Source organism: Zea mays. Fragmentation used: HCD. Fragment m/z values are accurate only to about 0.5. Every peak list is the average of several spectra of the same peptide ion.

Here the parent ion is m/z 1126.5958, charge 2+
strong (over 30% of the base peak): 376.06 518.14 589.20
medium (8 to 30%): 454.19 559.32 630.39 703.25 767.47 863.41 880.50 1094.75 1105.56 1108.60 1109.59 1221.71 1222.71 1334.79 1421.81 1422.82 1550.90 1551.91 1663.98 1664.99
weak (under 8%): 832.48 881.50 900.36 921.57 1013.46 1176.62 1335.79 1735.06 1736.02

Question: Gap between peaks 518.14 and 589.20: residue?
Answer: For a gap of 71.06, the match is alanine (A), with residue mass 71.04.

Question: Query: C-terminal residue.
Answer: The residue is lysine (K).

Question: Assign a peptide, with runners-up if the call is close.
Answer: [Acetyl]-AM[Oxidation]DAAALESLILDLHAIEAVK (confident)

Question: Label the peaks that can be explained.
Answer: b3 (376.06), b5 (518.14), y5 (559.32), b6 (589.20), y6 (630.39), y7 (767.47), y15 2+ (832.48), y8-NH3 (863.41), y8 (880.50), y8 isotope (881.50), b9-H2O (900.36), b10-H2O (1013.46), y10 (1108.60), y10 isotope (1109.59), y11 (1221.71), y11 isotope (1222.71), y12 (1334.79), y12 isotope (1335.79), y13 (1421.81), y13 isotope (1422.82), y14 (1550.90), y14 isotope (1551.91), y15 (1663.98), y15 isotope (1664.99), y16 (1735.06), y16 isotope (1736.02)